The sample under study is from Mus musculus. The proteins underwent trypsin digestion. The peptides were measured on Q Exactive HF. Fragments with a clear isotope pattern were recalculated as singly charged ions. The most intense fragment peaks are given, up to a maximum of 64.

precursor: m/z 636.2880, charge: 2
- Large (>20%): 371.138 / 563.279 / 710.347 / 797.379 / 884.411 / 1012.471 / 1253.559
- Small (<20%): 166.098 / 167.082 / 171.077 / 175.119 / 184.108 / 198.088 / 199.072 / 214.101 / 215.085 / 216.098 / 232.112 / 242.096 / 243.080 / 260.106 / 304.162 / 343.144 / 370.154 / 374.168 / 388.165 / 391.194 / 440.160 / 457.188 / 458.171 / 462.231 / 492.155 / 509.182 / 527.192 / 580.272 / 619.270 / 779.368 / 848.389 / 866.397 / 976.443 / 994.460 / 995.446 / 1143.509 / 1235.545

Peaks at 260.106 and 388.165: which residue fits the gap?
Subtraction gives 128.059, which matches the residue mass of glutamine (Q) (128.059).

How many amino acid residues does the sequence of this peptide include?
11 residues.

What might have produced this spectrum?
{"QMQSSFTASER": "99%"}

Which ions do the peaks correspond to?
y8 = 884.411, y9 = 1012.471, y6 = 710.347, y7 = 797.379, y5 = 563.279, b3-NH3 = 371.138, y4 = 462.231, b2-H2O = 242.096, y9-H2O = 994.460, y9-NH3 = 995.446, b2 = 260.106, b2-NH3 = 243.080, a2 = 232.112, y1 = 175.119, y3 = 391.194, b3-H2O = 370.154, y10 = 1143.509, b4-NH3 = 458.171, y8-H2O = 866.397, b3 = 388.165, y2 = 304.162, y3-NH3 = 374.168, b4-H2O = 457.188, y7-H2O = 779.368, internal-QS = 216.098, internal-QS-H2O = 198.088

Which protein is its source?
Kinectin (Ktn1, Q61595), residues 1153 to 1163.

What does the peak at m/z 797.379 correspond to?
At m/z 797.379: y7, corresponding to the last 7 residues (SFTASER), charge 1+.

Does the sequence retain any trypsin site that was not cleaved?
Missed sites: 0.